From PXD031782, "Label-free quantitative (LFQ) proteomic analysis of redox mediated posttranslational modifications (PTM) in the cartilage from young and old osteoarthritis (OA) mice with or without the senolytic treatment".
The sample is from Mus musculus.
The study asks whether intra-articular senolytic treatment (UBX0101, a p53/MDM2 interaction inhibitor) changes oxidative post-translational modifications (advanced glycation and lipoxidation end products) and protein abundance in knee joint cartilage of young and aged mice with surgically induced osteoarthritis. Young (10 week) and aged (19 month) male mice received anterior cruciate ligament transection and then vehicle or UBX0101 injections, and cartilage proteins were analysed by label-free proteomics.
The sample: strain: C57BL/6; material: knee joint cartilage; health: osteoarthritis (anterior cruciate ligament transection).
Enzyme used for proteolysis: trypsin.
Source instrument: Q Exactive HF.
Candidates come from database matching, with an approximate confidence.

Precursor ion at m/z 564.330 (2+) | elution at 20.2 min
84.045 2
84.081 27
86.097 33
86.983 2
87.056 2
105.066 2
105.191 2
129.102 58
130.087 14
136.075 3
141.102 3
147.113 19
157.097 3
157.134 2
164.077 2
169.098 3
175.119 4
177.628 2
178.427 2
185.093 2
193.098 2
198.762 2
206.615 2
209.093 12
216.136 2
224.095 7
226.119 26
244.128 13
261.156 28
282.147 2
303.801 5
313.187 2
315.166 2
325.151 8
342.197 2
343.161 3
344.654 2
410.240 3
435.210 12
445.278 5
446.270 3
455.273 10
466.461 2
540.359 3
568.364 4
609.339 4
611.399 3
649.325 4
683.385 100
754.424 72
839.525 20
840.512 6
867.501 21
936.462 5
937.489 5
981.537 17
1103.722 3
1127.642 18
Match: [Carbamidomethyl]-RQIIDAINK
Certainty: toss-up
Measured neutral mass: 1126.645 Da
Identified fragments: y1 at 147.113, y2 at 261.156, y4 at 445.278, b3 at 455.273, b4 at 568.364, b5 at 683.385, b5++ at 342.197, b6 at 754.424, b7 at 867.501, b8 at 981.537, y1-H2O at 129.102, y1-NH3 at 130.087, y2-NH3 at 244.128, a4 at 540.359, Q-NH3 immonium at 84.045, K-NH3 immonium at 84.081, L/I immonium at 86.097, N immonium at 87.056